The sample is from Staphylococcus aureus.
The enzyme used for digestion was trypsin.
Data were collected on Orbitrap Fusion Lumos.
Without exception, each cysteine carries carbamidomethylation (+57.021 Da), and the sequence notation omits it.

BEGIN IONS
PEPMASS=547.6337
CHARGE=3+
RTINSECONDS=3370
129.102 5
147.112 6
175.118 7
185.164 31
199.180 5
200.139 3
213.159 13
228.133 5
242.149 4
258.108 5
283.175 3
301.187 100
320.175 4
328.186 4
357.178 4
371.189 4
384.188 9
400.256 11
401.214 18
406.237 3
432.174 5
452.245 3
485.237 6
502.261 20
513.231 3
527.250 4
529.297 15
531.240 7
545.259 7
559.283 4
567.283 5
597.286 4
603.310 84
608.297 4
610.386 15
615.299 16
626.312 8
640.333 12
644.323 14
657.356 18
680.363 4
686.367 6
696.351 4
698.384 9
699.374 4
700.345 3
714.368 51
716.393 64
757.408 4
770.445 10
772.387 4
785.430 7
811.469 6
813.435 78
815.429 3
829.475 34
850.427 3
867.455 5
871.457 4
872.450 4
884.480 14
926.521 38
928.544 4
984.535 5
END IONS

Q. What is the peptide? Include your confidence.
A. VIDSTGALNLQEVPGK
Est. probability: 99%
Close rivals: none close

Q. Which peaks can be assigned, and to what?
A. 301.187 = y3 | 185.164 = a2 | 657.356 = y6 | 529.297 = y5 | 884.480 = y8 | 644.323 = b7 | 213.159 = b2 | 640.333 = y6-17 | 400.256 = y4 | 770.445 = y7 | 626.312 = b7-18 | 147.112 = y1 | 485.237 = NLQE internal | 129.102 = y1-18 | 984.535 = b10 | 867.455 = y8-17 | 242.149 = GAL internal | 320.175 = y6-18(2+) | 328.186 = b3 | 357.178 = QEV internal | 871.457 = b9 | 371.189 = LQE internal | 757.408 = b8 | 283.175 = y3-18
Apparently also in the isolation window: KEEIDVVILTTPER, 3+, precursor 547.97. Ions: 175.118 = y1 | 401.214 = y3 | 502.261 = y4 | 603.310 = y5 | 615.299 = b5 | 714.368 = b6 | 716.393 = y6 | 813.435 = b7 | 829.475 = y7 | 926.521 = b8 | 928.544 = y8